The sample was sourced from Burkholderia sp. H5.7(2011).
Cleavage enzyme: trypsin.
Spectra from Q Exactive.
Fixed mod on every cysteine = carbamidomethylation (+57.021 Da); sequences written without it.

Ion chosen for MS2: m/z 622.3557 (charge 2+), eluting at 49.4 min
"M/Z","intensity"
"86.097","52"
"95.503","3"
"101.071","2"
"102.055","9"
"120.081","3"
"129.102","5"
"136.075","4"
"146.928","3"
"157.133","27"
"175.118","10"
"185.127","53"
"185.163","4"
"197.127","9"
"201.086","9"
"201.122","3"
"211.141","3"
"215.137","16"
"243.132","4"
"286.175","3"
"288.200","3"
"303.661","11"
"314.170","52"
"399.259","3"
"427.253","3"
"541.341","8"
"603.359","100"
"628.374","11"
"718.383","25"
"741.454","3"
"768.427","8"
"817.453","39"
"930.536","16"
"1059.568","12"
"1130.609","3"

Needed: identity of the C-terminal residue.
Arginine (R).

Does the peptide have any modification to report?
No, nothing to report.

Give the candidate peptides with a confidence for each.
LAEIVDPFALR 99%

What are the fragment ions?
y1 175.118; y2 288.200; y5 603.359; y6 718.383; y7 817.453; y8 930.536; y9 1059.568; y10 1130.609; b2 185.127; b3 314.170; b4 427.253; a2 157.133; a3 286.175; a4 399.259; internal AE 201.086; internal EI-CO 215.137; internal EI 243.132; immonium L/I 86.097; immonium E 102.055; immonium F 120.081

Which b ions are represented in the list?
b2, b3 and b4.